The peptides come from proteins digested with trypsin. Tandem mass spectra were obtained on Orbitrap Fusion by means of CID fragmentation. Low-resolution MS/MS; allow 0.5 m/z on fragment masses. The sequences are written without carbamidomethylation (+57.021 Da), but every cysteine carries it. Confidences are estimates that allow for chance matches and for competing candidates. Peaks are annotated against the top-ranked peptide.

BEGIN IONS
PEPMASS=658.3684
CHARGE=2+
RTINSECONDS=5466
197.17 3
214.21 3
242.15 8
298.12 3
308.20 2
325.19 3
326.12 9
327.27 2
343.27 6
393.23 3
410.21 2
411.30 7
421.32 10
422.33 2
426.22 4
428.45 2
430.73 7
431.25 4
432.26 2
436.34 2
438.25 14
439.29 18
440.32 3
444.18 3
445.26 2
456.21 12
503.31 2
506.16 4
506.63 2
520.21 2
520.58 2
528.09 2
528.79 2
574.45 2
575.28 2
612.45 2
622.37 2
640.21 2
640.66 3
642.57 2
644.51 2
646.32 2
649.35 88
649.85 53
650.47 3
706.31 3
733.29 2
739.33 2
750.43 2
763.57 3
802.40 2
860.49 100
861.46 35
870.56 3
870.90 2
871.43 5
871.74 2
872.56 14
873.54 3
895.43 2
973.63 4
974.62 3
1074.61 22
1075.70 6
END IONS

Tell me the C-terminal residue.
Arginine, R.

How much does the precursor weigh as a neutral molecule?
The value is 1314.722 Da, the product of (m/z − 1.00728) and 2.

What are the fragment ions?
a2 214.21
b2 242.15
b3-H2O 325.19
b3-NH3 326.12
b3 343.27
y8++ 430.73
b4-H2O 438.25
b4-NH3 439.29
b4-NH3 isotope 440.32
b4 456.21
y4 520.21
p-H2O++ 649.85
y6 706.31
y7 763.57
y8 860.49
y8 isotope 861.46
y9 973.63
y9 isotope 974.62
y10 1074.61
y10 isotope 1075.70

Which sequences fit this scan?
  QITLPGGEFVVR, probability 98%

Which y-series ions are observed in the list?
y4, y6, y7, y8, y9 and y10.